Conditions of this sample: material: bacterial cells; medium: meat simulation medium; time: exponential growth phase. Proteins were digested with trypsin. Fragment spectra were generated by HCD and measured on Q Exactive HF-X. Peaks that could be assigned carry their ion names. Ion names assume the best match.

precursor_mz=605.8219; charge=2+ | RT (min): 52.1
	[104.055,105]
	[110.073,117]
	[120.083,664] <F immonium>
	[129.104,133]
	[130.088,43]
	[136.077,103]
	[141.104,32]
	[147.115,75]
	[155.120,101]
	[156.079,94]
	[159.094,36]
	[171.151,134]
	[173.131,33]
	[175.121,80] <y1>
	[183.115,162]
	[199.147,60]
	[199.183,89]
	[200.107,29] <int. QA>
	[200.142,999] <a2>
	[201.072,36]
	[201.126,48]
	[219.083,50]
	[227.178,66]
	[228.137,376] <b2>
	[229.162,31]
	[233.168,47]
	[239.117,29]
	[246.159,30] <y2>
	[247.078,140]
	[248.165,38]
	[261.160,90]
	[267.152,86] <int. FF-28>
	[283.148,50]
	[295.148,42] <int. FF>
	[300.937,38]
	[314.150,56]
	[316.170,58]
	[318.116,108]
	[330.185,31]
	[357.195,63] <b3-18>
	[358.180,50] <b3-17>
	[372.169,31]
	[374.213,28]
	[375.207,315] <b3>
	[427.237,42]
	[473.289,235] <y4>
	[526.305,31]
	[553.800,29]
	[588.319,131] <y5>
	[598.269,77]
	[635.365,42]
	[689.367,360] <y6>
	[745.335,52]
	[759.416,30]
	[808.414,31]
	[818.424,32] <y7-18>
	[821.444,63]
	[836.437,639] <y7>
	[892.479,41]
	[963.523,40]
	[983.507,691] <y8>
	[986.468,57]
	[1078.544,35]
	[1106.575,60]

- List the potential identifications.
  * NLFFTDVQAR, 99%
Apparently also in the isolation window: MDAAWNFINK [z=2] - y1 147.115, b2 247.078, y2 261.160, b3 318.116, y6 821.444, y7 892.479, y9 1078.544